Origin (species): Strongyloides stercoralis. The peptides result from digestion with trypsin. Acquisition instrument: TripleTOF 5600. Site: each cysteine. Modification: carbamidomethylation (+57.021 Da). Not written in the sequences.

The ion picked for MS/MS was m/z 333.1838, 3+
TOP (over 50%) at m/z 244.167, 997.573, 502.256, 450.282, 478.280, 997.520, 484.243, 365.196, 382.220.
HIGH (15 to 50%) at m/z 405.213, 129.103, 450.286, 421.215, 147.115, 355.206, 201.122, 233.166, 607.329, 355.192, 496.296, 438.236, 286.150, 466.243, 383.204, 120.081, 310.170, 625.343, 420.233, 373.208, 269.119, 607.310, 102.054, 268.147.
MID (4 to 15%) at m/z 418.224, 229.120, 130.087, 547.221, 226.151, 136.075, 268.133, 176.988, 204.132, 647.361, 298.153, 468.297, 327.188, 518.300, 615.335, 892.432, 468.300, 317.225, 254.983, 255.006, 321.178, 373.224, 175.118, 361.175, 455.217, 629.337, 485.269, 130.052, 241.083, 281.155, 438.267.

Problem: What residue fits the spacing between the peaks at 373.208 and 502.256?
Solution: Subtraction gives 129.048, which matches the residue mass of glutamate (E) (129.043).

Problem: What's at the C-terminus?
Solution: Residue: lysine (K).

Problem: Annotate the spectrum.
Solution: a(1) (102.054); y(1)-H2O (129.103); y(1)-NH3 (130.087); y(1) (147.115); y(2) (244.167); b(2) (286.150); y(3)-H2O (355.192); a(3) (355.206); b(3)-H2O (365.196); y(3) (373.208); b(3) (383.204); a(4) (468.297); b(4)-H2O (478.280); y(4)-H2O (484.243); b(4) (496.296); y(4) (502.256); b(5)-H2O (607.310); y(5) (615.335)

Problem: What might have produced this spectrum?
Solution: ERPIEEPK, probability 0.99